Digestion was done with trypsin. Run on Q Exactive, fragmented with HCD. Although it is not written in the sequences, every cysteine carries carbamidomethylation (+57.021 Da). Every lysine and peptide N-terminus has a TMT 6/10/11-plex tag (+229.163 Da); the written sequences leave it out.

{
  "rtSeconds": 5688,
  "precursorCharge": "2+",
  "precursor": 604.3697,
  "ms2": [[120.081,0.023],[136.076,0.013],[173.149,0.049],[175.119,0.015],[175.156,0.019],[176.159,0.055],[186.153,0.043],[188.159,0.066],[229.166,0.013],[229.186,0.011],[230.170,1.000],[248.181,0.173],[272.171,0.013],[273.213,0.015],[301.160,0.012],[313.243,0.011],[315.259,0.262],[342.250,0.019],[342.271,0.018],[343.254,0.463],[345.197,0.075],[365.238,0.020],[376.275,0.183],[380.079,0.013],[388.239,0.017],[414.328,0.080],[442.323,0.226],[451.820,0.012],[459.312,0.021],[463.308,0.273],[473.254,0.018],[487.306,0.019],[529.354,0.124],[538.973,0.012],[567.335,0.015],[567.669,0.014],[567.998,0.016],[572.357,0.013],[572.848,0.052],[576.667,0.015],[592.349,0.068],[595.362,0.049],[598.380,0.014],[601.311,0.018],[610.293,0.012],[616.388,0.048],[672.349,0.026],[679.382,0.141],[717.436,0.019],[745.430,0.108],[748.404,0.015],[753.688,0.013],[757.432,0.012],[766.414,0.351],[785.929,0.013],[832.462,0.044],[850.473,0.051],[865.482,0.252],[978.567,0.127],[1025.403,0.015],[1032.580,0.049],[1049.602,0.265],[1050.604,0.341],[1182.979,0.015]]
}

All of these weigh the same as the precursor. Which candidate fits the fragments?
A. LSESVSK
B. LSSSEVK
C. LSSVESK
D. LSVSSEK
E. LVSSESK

Choose E, LVSSESK. The b and y ions that match come to 6 for A, 4 for B, 8 for C, 8 for D and 12 for E.

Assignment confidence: 0.99
Peak annotations:
230.170	cleaved tag
343.254	b1
766.414	y5
463.308	y2
315.259	a1
865.482	y6
442.323	b2
376.275	y1
679.382	y4
529.354	b3
745.430	b5
414.328	a2
592.349	y3
595.362	p-H2O++
616.388	b4
832.462	b6
717.436	a5
748.404	y5-H2O
598.380	b4-H2O